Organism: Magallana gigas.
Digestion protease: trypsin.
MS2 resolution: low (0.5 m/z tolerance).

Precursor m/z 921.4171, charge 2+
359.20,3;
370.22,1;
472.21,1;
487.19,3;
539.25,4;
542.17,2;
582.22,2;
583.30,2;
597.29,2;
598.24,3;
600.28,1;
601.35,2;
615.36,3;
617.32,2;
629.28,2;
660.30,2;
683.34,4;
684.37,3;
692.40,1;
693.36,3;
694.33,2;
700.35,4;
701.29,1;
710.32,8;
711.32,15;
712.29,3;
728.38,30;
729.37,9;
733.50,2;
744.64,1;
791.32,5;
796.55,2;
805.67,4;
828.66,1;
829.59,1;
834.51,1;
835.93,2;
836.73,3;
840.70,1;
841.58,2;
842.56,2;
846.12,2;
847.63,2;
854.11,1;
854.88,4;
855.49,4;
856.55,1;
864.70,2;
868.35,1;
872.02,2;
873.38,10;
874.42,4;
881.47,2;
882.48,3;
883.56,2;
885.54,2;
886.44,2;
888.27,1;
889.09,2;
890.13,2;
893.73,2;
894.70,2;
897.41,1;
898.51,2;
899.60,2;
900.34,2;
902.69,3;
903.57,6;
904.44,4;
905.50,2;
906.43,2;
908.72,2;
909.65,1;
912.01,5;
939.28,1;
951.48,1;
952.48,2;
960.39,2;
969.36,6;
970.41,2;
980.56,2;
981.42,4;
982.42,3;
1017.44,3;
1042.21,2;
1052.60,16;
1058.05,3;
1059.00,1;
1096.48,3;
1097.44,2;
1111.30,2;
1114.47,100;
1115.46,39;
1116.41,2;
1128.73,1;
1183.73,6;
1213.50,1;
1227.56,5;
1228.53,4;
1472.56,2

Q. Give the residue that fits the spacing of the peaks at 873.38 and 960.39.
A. With a residue mass of 87.03, serine (S) matches the gap of 87.01.

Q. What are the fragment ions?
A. y7 = 873.38; y8 +S = 960.39; y9 +G = 1017.44; y10 +P = 1114.47; y11 +I = 1227.56; b3 +WGD = 359.20; b4 +Q = 487.19; b5 +Q = 615.36; b6 +I = 728.38; b8 +PG = 882.48; b9 +S = 969.36; y10-H2O = 1096.48; b5-NH3 = 598.24; b6-H2O = 710.32; b6-NH3 = 711.32; a6 = 700.35; b6-NH3+i = 712.29; b6+i = 729.37; y7+i = 874.42; b8+i = 883.56; b9+i = 970.41; y10-H2O+i = 1097.44; y10+i = 1115.46; y11+i = 1228.53

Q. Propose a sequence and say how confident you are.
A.
#1 WGDQQIPGSPFC[Carbamidomethyl]VHVD: very high, 99%

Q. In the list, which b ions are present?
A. b3, b4, b5, b6, b8 and b9.

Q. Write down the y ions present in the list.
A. y7, y8, y9, y10 and y11.

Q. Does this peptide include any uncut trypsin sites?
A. There are none.